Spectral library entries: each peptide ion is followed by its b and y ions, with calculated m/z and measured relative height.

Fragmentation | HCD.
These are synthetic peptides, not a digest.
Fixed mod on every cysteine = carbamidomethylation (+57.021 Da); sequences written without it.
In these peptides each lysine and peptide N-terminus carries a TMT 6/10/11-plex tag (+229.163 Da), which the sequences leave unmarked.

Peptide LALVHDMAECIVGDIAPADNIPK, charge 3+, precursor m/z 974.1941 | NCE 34
343.254 [2] <b1> / 376.276 [5] <y1> / 382.255 [4] <b5²⁺> / 414.291 [2] <b2> / 439.768 [22] <b6²⁺> / 473.328 [100] <y2> / 492.290 [8] <y7²⁺> / 505.289 [14] <b7²⁺> / 527.375 [6] <b3> / 527.808 [4] <y8²⁺>
540.807 [20] <b8²⁺> / 586.413 [5] <y3> / 605.329 [34] <b9²⁺> / 626.444 [11] <b4> / 685.344 [70] <b10²⁺> / 700.456 [12] <y4> / 741.886 [24] <b11²⁺> / 763.503 [5] <b5> / 791.420 [17] <b12²⁺> / 815.482 [6] <y5>
819.931 [5] <b13²⁺> / 877.444 [49] <b14²⁺> / 886.520 [3] <y6> / 933.986 [7] <b15²⁺> / 969.505 [4] <b16²⁺> / 983.572 [45] <y7> / 1009.570 [4] <b7> / 1054.609 [16] <y8> / 1080.607 [5] <b8> / 1167.693 [3] <y9>
1209.650 [5] <b9> / 1282.720 [2] <y10> / 1339.742 [7] <y11> / 1369.681 [2] <b10> / 1438.810 [3] <y12> / 1482.765 [2] <b11> / 1581.833 [1] <b12> / 1753.881 [1] <b14>

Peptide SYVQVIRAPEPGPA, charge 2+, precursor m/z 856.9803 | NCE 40
187.108 [99] <y2> / 244.129 [51] <y3> / 317.202 [66] <b1> / 341.182 [86] <y4> / 480.266 [65] <b2> / 538.327 [41] <b7²⁺> / 567.277 [10] <y6> / 579.334 [60] <b3> / 686.893 [33] <b10²⁺> / 707.393 [100] <b4>
794.416 [15] <y8> / 806.461 [73] <b5> / 907.500 [15] <y9> / 919.545 [24] <b6> / 1006.568 [15] <y10> / 1134.627 [25] <y11> / 1233.695 [15] <y12>

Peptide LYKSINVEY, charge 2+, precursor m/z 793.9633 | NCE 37
182.081 [3] <y1> / 343.254 [17] <b1> / 475.807 [27] <b4²⁺> / 506.318 [11] <b2> / 532.349 [22] <b5²⁺> / 589.371 [100] <b6²⁺> / 638.905 [21] <b7²⁺> / 703.426 [22] <b8²⁺> / 863.576 [4] <b3> / 950.608 [5] <b4>
1081.609 [3] <y7> / 1177.734 [5] <b6> / 1244.672 [4] <y8>

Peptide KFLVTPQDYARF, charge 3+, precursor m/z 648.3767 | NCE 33
166.086 [5] <y1> / 294.218 [19] <b1²⁺> / 322.187 [3] <y2> / 367.752 [39] <b2²⁺> / 393.224 [4] <y3> / 424.294 [100] <b3²⁺> / 448.717 [20] <y7²⁺> / 473.828 [86] <b4²⁺> / 499.241 [6] <y8²⁺> / 524.352 [94] <b5²⁺>
556.288 [65] <y4> / 587.428 [6] <b1> / 636.908 [11] <b7²⁺> / 671.315 [10] <y5> / 694.421 [75] <b8²⁺> / 734.497 [4] <b2> / 775.953 [6] <b9²⁺> / 799.373 [7] <y6> / 811.471 [4] <b10²⁺> / 847.581 [8] <b3>
896.426 [51] <y7> / 946.649 [9] <b4> / 997.474 [21] <y8> / 1047.697 [8] <b5> / 1096.542 [14] <y9> / 1209.626 [5] <y10> / 1356.695 [3] <y11>